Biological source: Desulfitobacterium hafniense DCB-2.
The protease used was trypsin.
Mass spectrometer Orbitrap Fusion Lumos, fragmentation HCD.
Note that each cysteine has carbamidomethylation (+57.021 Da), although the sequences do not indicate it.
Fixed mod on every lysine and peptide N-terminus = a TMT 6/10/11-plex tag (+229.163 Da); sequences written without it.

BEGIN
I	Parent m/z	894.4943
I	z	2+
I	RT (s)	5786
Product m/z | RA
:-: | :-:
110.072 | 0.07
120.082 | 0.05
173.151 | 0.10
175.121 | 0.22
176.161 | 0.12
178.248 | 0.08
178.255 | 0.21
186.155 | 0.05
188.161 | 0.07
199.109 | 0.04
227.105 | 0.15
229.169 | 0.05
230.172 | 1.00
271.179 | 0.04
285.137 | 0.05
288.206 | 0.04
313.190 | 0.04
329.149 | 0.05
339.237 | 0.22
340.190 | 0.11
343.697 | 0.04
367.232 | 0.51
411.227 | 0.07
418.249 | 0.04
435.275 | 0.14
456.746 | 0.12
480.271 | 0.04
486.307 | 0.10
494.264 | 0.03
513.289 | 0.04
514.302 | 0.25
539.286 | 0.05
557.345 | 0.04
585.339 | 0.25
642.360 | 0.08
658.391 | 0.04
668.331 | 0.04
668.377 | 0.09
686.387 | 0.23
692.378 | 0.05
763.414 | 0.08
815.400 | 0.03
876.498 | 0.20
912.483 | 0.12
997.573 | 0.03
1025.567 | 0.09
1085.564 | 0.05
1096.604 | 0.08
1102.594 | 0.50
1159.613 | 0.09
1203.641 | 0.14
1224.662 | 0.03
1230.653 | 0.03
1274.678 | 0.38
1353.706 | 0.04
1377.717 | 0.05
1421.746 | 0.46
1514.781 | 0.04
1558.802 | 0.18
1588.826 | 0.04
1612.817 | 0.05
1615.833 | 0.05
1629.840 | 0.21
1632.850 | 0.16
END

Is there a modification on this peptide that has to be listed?
No, there is none to report.

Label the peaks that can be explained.
y1 +R at 175.121; y2 +L at 288.206; y3 +F at 435.275; y5 +QE at 692.378; y6 +A at 763.414; y7 +L at 876.498; y9 +PE at 1102.594; y10 +T at 1203.641; y11 +A at 1274.678; y12 +F at 1421.746; b1 +H at 367.232; b2 +F at 514.302; b3 +A at 585.339; b4 +T at 686.387; b6 +PE at 912.483; b6++ at 456.746; b7 +L at 1025.567; b7++ at 513.289; b8 +A at 1096.604; b9 +Q at 1224.662; b10 +E at 1353.706; y2-NH3 at 271.179; y3-NH3 at 418.249; y8-H2O++ at 494.264; y9-NH3 at 1085.564; b4-H2O at 668.377; a1 at 339.237; a2 at 486.307; a3 at 557.345; a4 at 658.391; a7 at 997.573; internal TP at 199.109; internal PE at 227.105; internal LAQ at 313.190; internal AQE at 329.149; internal PEL at 340.190; internal PELA at 411.227; internal PELAQ at 539.286; internal PELAQE at 668.331; imm(H) at 110.072; imm(F) at 120.082; tag ion at 230.172

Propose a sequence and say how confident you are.
HFATPELAQEFLR (prob. 99%)

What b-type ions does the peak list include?
b1, b2, b3, b4, b6, b7, b8, b9 and b10.

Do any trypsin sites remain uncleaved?
No.

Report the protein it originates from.
Altronate dehydratase (Dhaf_4418, B8FVM1), residues 197 to 209.

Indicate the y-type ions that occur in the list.
y1, y2, y3, y5, y6, y7, y9, y10, y11 and y12.